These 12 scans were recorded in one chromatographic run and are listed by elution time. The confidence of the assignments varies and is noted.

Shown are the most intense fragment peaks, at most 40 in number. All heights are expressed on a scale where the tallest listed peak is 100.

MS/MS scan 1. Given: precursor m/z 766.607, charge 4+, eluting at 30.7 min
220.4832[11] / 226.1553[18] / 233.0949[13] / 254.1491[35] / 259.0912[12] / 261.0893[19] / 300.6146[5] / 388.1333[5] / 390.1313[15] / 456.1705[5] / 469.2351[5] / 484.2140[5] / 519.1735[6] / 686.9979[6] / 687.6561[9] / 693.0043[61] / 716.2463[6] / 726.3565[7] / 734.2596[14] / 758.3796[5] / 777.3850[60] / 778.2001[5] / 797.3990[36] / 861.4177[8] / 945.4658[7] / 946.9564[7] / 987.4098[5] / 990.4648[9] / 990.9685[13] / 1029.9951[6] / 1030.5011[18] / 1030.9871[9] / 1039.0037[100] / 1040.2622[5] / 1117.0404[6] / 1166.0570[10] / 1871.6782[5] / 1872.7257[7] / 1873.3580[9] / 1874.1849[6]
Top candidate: MEEESGAPGVPSGNGAPGPKGEGERPAQNEK
Conf.: 90%
Close rivals: none close
Modified residues: none; Calculated mass: 3062.4000 Da; Bond coverage: 8 of 30; Precursor neutral mass: 3062.399 Da
Identified fragments: y21^2+ 1039.0037; y21^3+ 693.0043; y24^3+ 777.3850; y15^2+ 797.3990; int(PGV) 254.1491; b2 261.0893; int(PK) 226.1553; b3 390.1313; b7 734.2596; a2 233.0949; int(EE) 259.0912; y19^2+ 946.9564; b4 519.1735; b7-H2O 716.2463; y23^2+ 1117.0404; y21-H2O^2+ 1029.9951; int(PSGNGA) 484.2140; int(PKGEG) 469.2351; b10 987.4098; int(EEE) 388.1333

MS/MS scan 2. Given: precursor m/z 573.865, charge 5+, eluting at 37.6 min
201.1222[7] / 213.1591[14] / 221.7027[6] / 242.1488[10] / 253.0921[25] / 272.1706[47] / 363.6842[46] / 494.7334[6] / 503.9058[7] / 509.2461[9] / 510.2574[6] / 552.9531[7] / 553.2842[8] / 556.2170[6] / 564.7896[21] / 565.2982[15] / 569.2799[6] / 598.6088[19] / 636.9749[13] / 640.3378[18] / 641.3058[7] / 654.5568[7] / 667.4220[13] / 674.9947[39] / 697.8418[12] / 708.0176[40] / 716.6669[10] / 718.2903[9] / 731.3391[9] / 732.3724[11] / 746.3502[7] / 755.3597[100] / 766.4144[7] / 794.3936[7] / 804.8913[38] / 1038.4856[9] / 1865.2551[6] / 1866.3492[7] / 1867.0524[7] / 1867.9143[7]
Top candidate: DHFGFNPEKPWGHRGDFDEREHR
Conf.: 90%
Close rivals: none close
Modified residues: none; Calculated mass: 2864.2916 Da; Bond coverage: 6 of 22; Precursor neutral mass: 2864.289 Da
Identified fragments: y5^2+ 363.6842; b2 253.0921; y14^3+ 598.6088; y17^3+ 716.6669; b6 718.2903; y15^3+ 641.3058; y7^2+ 494.7334

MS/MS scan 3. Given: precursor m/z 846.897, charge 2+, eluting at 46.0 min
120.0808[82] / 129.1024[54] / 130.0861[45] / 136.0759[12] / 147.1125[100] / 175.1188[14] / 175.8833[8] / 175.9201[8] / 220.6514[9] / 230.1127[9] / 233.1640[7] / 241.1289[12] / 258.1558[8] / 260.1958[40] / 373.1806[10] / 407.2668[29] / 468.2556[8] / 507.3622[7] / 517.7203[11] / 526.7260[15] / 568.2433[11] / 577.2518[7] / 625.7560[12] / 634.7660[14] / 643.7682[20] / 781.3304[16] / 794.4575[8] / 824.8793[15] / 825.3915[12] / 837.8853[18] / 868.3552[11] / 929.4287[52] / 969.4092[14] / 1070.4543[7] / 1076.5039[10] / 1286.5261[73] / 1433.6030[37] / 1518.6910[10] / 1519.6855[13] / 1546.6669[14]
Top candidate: TRDMGGYSTTTDFIK
Conf.: 99%
Close rivals: none close
Modified residues: none; Calculated mass: 1691.7825 Da; Bond coverage: 9 of 14; Precursor neutral mass: 1691.779 Da
Identified fragments: y1 147.1125; immonium F 120.0808; b12 1286.5261; y1-H2O 129.1024; y1-NH3 130.0861; y2 260.1958; b13 1433.6030; y3 407.2668; b12^2+ 643.7682; precursor-H2O^2+ 837.8853; b7 781.3304; b10-H2O^2+ 526.7260; b14 1546.6669; b12-H2O^2+ 634.7660; b9 969.4092; a14 13C 1519.6855; b2-NH3 241.1289; immonium Y 136.0759; b8 868.3552; b3 373.1806; a14 1518.6910; b2 258.1558; b10 1070.4543; b11-H2O^2+ 577.2518

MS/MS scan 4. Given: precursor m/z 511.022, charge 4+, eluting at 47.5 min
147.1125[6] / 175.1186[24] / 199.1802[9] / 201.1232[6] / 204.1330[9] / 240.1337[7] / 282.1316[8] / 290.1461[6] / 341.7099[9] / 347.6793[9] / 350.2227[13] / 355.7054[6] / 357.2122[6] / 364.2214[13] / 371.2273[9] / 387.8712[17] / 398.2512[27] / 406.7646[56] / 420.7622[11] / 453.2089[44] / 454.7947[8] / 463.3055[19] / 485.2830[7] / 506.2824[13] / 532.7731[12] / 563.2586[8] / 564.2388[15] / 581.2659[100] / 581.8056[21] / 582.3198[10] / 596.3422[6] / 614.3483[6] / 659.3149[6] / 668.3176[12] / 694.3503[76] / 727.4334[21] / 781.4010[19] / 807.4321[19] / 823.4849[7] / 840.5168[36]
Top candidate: LCSAHGVLVPGGFGVRGTEGK
Conf.: 90%
Close rivals: none close
Modified residues: none; Calculated mass: 2040.0575 Da; Bond coverage: 6 of 20; Precursor neutral mass: 2040.059 Da
Identified fragments: b8 781.4010; y12^3+ 387.8712; y11^2+ 532.7731; b7 668.3176; y2 204.1330; y1 147.1125
Further peaks fit a co-eluting peptide: KEIKDILIQYDR (3+), giving y1 175.1186; y2 290.1461; b3 371.2273; y3 453.2089; y4 581.2659; b5 614.3483; y5 694.3503; b6 727.4334; y6 807.4321; b7 840.5168

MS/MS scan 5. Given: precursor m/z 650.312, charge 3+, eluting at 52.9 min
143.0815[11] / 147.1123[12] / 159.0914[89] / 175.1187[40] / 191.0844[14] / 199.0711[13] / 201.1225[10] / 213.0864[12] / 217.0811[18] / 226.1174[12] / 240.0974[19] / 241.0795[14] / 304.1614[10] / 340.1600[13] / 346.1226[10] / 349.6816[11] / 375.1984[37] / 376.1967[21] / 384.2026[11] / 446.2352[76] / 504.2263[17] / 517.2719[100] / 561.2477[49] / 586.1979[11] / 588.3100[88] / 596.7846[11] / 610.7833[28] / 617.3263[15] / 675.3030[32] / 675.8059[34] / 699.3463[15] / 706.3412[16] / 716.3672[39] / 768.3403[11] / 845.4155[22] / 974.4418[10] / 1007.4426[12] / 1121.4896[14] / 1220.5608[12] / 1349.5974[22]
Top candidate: M[+15.9949]ALNHPYFNDLDNQIK
Conf.: 60%
Close rivals: none close
Precursor neutral mass: 1947.914 Da
Identified fragments: y5 617.3263; a2 191.0844; y1 147.1123
Further peaks fit a co-eluting peptide: VFHHNAWDNVEWSEEQAAAAER (4+), giving y1 175.1187; y2 304.1614; y3 375.1984; b3 384.2026; y4 446.2352; y5 517.2719; y6 588.3100; b6 706.3412; y7 716.3672; y8 845.4155; b8 1007.4426; b9 1121.4896; b10 1220.5608; b11 1349.5974

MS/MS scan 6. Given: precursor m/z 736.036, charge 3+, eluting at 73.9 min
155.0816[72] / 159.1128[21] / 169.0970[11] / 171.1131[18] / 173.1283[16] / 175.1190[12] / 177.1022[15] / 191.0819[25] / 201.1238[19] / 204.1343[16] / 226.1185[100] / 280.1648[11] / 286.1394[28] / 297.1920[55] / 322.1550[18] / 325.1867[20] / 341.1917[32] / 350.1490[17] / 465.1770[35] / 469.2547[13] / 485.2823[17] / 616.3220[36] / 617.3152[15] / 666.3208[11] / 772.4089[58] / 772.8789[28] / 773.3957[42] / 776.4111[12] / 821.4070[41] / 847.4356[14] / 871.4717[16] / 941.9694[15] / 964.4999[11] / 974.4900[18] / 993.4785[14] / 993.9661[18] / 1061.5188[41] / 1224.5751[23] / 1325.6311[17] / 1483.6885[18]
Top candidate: GPAVGIDLGTTYSCVGVFQHGK
Conf.: 99%
Close rivals: none close
Modified residues: none; Calculated mass: 2205.0888 Da; Bond coverage: 14 of 21; Precursor neutral mass: 2205.086 Da
Identified fragments: b3 226.1185; b2 155.0816; y7 772.4089; a4 297.1920; y10 1061.5188; y5 616.3220; y3 341.1917; int(GID) 286.1394; y11 1224.5751; b4 325.1867; y9 974.4900; int(AV) 171.1131; y14 1483.6885; y12 1325.6311; y2 204.1343; y8 871.4717; b20-NH3^2+ 993.4785; y4 469.2547; int(PA) 169.0970; b11-H2O 964.4999

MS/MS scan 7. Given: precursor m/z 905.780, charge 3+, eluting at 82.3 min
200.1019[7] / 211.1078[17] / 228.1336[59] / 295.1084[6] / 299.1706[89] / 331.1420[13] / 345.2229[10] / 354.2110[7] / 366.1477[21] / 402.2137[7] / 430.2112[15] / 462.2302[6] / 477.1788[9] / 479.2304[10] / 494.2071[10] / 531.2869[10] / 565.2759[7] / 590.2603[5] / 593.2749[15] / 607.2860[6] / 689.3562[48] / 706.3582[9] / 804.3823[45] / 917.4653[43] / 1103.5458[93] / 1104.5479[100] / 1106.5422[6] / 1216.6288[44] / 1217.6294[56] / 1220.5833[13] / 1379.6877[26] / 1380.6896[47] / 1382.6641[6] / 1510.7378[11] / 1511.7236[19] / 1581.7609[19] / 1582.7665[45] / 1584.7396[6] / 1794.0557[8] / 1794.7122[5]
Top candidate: GVFEVKSTNGDTFLGGEDFDQALLR
Conf.: 60%
Close rivals: none close
Precursor neutral mass: 2714.318 Da
Identified fragments: y14 1581.7609; y11 1220.5833; y9 1106.5422; b13 1382.6641
Further peaks fit a co-eluting peptide: VQAMYIWIDGTGEGLR (2+), giving b2 228.1336; b3 299.1706; y3 345.2229; b4 430.2112; y5 531.2869; b5 593.2749; y7 689.3562; b6 706.3582; y8 804.3823; y9 917.4653; y10 1103.5458; y11 1216.6288; y12 1379.6877; y13 1510.7378

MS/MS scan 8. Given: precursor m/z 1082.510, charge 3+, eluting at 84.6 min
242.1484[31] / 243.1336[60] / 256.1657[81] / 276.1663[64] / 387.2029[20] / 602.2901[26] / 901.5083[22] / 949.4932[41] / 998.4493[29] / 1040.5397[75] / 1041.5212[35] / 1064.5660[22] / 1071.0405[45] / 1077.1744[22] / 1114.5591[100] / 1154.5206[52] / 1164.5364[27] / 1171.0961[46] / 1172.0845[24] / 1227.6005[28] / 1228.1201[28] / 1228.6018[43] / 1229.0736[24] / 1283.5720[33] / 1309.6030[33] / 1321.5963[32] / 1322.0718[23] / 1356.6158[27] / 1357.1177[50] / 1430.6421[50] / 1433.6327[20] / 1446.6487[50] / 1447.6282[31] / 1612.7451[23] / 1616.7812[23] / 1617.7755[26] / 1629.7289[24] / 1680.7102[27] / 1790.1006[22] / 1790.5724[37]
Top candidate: AALMFANAEEEFFYEEQGKPEVLGGPDTR
Conf.: 60%
Close rivals: none close
Precursor neutral mass: 3244.508 Da
Identified fragments: b3 256.1657; y10 1040.5397; y2 276.1663; y24^2+ 13C 1357.1177; y24^2+ 1356.6158; y6 602.2901; b4 387.2029

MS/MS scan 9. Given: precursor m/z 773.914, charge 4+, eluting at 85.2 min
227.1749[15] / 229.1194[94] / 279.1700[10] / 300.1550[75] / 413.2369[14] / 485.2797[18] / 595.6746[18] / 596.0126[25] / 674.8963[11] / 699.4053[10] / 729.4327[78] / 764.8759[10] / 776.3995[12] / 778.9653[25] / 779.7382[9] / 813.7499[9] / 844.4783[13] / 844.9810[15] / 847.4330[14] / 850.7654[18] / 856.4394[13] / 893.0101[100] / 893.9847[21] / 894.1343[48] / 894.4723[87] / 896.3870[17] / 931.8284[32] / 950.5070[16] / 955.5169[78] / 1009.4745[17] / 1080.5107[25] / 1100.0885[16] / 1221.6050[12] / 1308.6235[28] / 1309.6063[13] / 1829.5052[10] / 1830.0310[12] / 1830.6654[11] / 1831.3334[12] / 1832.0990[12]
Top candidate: DLAILQCHGELDPMVPVRFGALTAEKLR
Conf.: 90%
Close rivals: none close
Modified residues: none; Calculated mass: 3091.6311 Da; Bond coverage: 12 of 27; Precursor neutral mass: 3091.627 Da
Identified fragments: y16^2+ 893.0101; b2 229.1194; y24^3+ 13C 894.4723; y13^2+ 729.4327; y26^3+ 955.5169; b3 300.1550; y24^3+ 894.1343; y25^3+ 931.8284; b12 1308.6235; b10 1080.5107; y16^3+ 13C 596.0126; y14^2+ 778.9653; y16^3+ 595.6746; y20^2+ 1100.0885; y17^2+ 950.5070; y15^2+ 13C 844.9810; int(IL) 227.1749; b4 413.2369; y23^3+ 856.4394; y15^2+ 844.4783; y6-H2O 699.4053; y22^3+ 813.7499

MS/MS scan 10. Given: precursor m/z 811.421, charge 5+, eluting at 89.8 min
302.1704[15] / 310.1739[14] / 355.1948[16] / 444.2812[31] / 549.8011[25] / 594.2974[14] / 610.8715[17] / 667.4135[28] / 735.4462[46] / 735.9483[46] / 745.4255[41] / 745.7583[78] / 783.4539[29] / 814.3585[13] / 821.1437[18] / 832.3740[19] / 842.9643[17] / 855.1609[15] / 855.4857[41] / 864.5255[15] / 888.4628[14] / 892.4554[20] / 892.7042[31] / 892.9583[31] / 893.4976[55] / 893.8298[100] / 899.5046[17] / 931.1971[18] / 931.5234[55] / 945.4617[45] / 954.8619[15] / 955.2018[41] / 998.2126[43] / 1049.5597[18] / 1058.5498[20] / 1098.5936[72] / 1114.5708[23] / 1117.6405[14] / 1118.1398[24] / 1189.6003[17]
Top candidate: SLTANPELIDRLACLSEEGNEIESGKIIFSEHLPLSK
Conf.: 60%
Close rivals: none close
Precursor neutral mass: 4052.069 Da
Identified fragments: y4 444.2812; y19^2+ 1049.5597; y15^2+ 842.9643; y16^2+ 899.5046; b4-H2O 355.1948; b3 302.1704

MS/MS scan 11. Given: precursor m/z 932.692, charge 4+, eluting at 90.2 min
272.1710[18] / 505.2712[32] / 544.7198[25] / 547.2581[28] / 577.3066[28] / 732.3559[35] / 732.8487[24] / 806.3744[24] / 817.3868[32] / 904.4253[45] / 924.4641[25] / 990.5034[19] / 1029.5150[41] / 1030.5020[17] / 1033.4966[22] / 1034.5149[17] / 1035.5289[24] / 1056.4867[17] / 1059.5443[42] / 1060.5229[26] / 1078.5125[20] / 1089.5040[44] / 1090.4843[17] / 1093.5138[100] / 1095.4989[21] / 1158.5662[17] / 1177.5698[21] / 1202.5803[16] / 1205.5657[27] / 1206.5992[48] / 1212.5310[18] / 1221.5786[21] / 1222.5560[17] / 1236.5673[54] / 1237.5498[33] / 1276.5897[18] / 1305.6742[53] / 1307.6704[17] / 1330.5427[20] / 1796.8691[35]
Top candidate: KIGYNPDTVAFVPISGWNGDNM[+15.9949]LEPSANM[+15.9949]PWFK
Conf.: 60%
Close rivals: none close
Precursor neutral mass: 3726.739 Da
Identified fragments: y9 1093.5138; b12 1305.6742; b11 1206.5992; b10 1059.5443; y9-CH4SO 1029.5150; y9^2+ 547.2581; y4 577.3066; y12-H2O^2+ 732.8487; y10 1222.5560
Further peaks fit a co-eluting peptide: SGPFGQIFRPDNFVFGQSGAGNNWAK (3+), giving y8 817.3868; y9 904.4253; y11 1089.5040; y12 1236.5673

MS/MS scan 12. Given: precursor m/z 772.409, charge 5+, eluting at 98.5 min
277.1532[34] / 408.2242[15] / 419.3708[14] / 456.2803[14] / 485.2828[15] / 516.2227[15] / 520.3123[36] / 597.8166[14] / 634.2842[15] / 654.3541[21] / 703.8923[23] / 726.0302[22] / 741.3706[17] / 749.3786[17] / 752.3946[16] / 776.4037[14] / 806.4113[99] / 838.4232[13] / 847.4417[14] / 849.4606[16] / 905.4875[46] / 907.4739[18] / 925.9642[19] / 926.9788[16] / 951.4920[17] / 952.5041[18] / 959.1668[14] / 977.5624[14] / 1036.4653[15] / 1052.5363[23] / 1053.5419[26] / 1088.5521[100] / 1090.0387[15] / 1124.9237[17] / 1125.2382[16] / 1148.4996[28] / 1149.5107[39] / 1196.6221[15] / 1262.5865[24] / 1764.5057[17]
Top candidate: IYPLPHMYVIKDLVPDLSNFYAQYKSIEPYLK
Conf.: 60%
Close rivals: none close
Precursor neutral mass: 3857.009 Da
Identified fragments: y18^2+ 1088.5521; y4 520.3123; b2 277.1532; y18^3+ 726.0302; y15^2+ 925.9642; int(PHMYVI) 741.3706; y7 849.4606; int(VIKD) 456.2803; y8 977.5624

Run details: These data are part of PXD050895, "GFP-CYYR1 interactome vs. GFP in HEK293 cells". Organism of origin: Homo sapiens. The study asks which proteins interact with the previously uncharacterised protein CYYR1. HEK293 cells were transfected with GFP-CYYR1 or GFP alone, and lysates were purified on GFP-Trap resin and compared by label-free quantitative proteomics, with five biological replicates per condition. Conditions of this sample: strain: HEK293; material: cell lysate; extract: GFP-Trap affinity pull-down. For digestion, trypsin was used. The fragmentation method was HCD, and the measurements were made on Q Exactive HF-X.